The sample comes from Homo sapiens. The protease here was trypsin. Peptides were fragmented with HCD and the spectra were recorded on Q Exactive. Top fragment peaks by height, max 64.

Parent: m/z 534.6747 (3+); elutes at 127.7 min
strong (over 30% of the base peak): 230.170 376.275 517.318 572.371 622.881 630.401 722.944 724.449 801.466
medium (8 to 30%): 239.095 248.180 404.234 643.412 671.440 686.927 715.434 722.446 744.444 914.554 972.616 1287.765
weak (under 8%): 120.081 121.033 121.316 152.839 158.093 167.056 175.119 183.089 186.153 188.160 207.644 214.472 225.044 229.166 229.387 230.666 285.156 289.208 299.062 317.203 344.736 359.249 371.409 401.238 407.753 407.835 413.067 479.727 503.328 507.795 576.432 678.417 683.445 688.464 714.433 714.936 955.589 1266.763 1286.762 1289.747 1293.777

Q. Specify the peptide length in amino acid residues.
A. 11 residues.

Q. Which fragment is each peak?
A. 230.170 = tag ion, 285.156 = int ING, 289.208 = a1, 317.203 = b1, 344.736 = y4^2+, 359.249 = y1-NH3, 376.275 = y1, 404.234 = b2, 517.318 = b3, 572.371 = y3-NH3, 630.401 = b4, 643.412 = y10^2+, 671.440 = y4-NH3, 688.464 = y4, 744.444 = b5, 801.466 = b6, 914.554 = b7, 955.589 = y7-NH3, 972.616 = y7

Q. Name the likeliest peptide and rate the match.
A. [TMT6plex]-SSLINGLVGRK[TMT6plex]
Estimated confidence: 99%

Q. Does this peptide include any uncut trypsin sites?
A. 1: after R10.

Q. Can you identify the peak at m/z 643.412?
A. The m/z 643.412 peak is y10^2+, meaning the last 10 residues (SLINGLVGRK), charge 2+.

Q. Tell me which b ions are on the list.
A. b1, b2, b3, b4, b5, b6 and b7.

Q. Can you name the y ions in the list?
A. y1, y4, y7 and y10.